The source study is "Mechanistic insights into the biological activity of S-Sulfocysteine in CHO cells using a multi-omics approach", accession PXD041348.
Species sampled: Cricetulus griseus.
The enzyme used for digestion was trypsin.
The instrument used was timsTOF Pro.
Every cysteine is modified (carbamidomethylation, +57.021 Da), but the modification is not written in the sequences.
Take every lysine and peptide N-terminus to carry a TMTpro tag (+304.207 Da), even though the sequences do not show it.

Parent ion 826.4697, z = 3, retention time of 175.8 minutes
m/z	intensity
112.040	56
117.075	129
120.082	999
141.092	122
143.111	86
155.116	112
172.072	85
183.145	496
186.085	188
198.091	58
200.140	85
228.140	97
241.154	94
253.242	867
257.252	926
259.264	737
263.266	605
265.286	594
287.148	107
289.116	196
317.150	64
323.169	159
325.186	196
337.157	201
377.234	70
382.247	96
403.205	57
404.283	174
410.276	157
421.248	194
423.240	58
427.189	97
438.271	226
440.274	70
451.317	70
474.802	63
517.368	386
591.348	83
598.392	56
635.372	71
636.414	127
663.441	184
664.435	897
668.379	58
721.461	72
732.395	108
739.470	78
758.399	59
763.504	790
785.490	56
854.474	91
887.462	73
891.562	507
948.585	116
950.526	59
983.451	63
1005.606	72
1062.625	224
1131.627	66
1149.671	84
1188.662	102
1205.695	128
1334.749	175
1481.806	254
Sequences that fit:
1. VIFVQGGGSGQFSAVPLNLIGL - 0.99
Modifications: only the fixed ones | Calculated mass: 2476.4014 Da | Precursor error: -5.7 ppm | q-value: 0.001 | Order not shown by the fragments: S9-Q11, S13-V15, P16-L22
Annotation:
- Imm-F, 120.082
- int GGG, 172.072
- int PLN, 325.186
- b1, 404.283
- int PLNL, 438.271
- b2, 517.368
- b3, 664.435
- y7, 739.470
- b4, 763.504
- b5, 891.562
- b6, 948.585
- b7, 1005.606
- b8, 1062.625
- b10-H2O, 1188.662
- b11, 1334.749
- b12, 1481.806